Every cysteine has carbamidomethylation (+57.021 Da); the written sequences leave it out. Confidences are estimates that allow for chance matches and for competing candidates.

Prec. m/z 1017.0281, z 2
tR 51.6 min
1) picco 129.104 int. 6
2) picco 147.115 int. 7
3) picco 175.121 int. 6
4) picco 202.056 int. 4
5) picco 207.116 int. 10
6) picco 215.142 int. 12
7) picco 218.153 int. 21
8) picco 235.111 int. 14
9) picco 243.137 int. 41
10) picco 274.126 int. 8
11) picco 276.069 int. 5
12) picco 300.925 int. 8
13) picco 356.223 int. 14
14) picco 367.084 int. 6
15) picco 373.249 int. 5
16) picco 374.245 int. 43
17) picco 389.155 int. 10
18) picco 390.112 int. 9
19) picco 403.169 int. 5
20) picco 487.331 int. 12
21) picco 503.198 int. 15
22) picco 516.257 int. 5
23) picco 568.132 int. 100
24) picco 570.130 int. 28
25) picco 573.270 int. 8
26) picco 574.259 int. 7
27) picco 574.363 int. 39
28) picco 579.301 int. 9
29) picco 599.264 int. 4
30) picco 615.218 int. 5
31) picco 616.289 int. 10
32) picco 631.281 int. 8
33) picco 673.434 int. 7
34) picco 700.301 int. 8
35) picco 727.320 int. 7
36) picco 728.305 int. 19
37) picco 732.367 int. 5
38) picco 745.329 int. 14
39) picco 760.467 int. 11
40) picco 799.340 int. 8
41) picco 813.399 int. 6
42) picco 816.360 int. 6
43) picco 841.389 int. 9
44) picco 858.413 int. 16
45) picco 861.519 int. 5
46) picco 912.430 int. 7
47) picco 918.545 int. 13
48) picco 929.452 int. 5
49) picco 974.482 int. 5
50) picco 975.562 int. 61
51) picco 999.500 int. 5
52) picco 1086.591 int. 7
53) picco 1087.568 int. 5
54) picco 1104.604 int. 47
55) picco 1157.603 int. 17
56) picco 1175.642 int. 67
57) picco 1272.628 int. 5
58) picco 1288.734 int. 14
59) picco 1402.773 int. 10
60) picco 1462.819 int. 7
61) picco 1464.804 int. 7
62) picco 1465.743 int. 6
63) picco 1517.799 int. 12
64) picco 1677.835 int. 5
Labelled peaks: 1175.642 -> y13 | 975.562 -> y11 | 1104.604 -> y12 | 374.245 -> y4 | 243.137 -> b2 | 574.363 -> y6 | 218.153 -> y2 | 728.305 -> b6-NH3 | 858.413 -> b7 | 503.198 -> internal-LCDN | 356.223 -> b3 | 1288.734 -> y14 | 745.329 -> b6 | 918.545 -> y10 | 215.142 -> a2 | 487.331 -> y5 | 1517.799 -> y16 | 760.467 -> y8 | 1402.773 -> y15 | 389.155 -> internal-LCD | 841.389 -> b7-NH3 | 390.112 -> internal-CDN | 274.126 -> internal-LC | 631.281 -> b5 | 912.430 -> b8-NH3 | 147.115 -> y1 | 1086.591 -> y12-H2O | 727.320 -> b6-H2O | 673.434 -> y7 | 129.104 -> y1-H2O | 929.452 -> b8 | 403.169 -> internal-ELC | 1677.835 -> y17 | 861.519 -> y9 | 516.257 -> b4 | 276.069 -> internal-CD
Candidate peptides:
1. IELCDNLAEGGTSVSIGVAK	99%
PTMs: only the fixed ones
Chemical formula: C85H145N23O32S
Theoretical neutral mass: 2032.0147 Da
Explained intensity: 65%
Bonds covered: 17 of 19

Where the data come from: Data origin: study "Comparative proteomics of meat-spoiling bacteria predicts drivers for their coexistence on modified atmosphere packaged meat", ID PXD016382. Conditions of this sample: material: bacterial cells; medium: meat simulation medium; time: exponential growth phase. Digestion of the proteins employed trypsin. Mass spectrometer: Q Exactive HF-X. Fragmentation method: HCD.